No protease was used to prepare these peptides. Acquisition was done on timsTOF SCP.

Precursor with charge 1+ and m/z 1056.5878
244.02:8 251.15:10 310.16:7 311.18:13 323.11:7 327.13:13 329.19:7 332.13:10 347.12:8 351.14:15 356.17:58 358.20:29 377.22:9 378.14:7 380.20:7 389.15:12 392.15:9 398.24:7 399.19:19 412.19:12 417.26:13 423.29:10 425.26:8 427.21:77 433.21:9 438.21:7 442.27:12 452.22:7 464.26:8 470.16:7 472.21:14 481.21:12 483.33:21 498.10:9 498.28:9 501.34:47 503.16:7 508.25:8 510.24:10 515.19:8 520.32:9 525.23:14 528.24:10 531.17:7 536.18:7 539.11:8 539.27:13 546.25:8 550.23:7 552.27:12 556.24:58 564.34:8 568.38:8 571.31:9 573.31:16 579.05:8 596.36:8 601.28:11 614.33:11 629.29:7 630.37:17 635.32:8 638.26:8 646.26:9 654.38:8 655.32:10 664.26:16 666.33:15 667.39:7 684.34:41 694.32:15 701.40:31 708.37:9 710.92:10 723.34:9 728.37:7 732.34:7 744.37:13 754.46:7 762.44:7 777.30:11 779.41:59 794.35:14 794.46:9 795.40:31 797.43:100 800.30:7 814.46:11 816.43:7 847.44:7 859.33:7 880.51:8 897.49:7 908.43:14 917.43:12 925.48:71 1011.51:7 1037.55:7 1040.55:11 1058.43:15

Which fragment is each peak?
329.19 is internal AEK, 332.13 is internal MAE, 356.17 is b(3), 427.21 is b(4), 442.27 is internal AEKL, 483.33 is y(4)-H2O, 501.34 is y(4), 528.24 is a(5), 556.24 is b(5), 666.33 is b(6)-H2O, 684.34 is b(6), 779.41 is b(7)-H2O, 797.43 is b(7), 814.46 is y(7)-H2O, 897.49 is a(8), 925.48 is b(8)

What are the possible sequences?
[-17.0265]-QLMAEKLQL
Match probability: 0.99

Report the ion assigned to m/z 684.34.
m/z 684.34 is labelled b(6), which refers to the first 6 residues (QLMAEK), charge 1+.

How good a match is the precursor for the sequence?
The mass error is +11.4 ppm, as the calculated m/z is 1056.5758.